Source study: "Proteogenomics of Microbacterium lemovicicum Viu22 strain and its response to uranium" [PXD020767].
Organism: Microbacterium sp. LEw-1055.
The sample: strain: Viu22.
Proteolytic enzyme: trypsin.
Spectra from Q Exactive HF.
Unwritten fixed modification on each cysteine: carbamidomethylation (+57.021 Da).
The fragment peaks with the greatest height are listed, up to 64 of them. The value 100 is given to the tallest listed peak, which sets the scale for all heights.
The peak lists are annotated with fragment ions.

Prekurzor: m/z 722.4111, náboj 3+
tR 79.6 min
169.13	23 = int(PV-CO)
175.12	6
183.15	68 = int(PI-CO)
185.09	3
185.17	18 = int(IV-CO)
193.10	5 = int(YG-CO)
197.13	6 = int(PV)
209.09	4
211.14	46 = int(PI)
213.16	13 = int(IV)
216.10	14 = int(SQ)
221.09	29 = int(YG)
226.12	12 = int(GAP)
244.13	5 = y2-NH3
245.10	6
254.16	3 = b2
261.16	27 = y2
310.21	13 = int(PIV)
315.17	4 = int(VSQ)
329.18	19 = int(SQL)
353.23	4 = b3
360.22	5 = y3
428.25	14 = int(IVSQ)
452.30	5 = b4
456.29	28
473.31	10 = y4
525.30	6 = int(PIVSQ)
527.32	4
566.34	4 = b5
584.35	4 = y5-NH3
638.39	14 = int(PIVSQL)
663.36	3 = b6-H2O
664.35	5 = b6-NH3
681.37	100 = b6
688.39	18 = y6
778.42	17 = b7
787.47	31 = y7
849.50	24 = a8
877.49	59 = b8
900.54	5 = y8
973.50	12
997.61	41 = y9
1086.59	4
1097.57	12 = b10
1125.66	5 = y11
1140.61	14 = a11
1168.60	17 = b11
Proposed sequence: RPVVNDPVYGAPIVSQLVNK
Confidence in the match: very strong
Elemental formula: C98H161N27O28; Mass error: +5.1 ppm; Intensity explained: 91%; Cleavages seen: 16 of 19; Measured neutral mass: 2164.211 Da